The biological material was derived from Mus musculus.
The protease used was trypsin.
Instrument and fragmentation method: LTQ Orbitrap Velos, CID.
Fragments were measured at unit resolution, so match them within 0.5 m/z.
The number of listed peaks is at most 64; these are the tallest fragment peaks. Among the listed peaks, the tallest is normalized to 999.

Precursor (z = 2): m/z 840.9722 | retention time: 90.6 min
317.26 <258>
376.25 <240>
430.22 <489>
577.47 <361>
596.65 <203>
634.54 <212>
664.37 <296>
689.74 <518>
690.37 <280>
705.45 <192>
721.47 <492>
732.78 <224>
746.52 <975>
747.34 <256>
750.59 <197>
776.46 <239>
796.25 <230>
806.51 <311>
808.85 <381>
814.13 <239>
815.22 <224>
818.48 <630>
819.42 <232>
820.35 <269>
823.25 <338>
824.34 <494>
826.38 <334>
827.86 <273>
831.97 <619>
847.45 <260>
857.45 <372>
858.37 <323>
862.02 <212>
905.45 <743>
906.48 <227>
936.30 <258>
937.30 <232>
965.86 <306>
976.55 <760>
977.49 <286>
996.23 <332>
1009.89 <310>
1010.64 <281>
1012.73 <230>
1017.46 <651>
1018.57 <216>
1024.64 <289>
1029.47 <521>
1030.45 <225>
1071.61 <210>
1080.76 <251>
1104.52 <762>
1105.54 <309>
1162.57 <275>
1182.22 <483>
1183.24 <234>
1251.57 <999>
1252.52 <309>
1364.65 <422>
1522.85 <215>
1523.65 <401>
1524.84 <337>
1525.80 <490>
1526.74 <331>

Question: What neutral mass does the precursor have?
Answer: Taking the proton mass 1.00728 off the m/z and then multiplying by 2 gives 1679.930 Da.

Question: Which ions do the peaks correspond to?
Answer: y6 at 705.45, y7 +A at 776.46, y8 +A at 847.45, y10 +GI at 1017.46, y11 +S at 1104.52, y12 +F at 1251.57, y13 +I at 1364.65, b1 +[TMT6plex]-S at 317.26, b2 +I at 430.22, b4 +FS at 664.37, b5 +G at 721.47, b7 +IA at 905.45, b8 +A at 976.55, b9 +W at 1162.57, precursor-H2O^2 at 831.97, b7+i at 906.48, b8+i at 977.49, y10+i at 1018.57, y11+i at 1105.54, y12+i at 1252.52

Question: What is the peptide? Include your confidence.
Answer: [TMT6plex]-SIFSGIAAWSSVAR
Reliability: firm

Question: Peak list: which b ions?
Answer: b1, b2, b4, b5, b7, b8 and b9.

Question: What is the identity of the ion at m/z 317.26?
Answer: Assignment for m/z 317.26: b1, i.e. the first residue (S), charge 1+.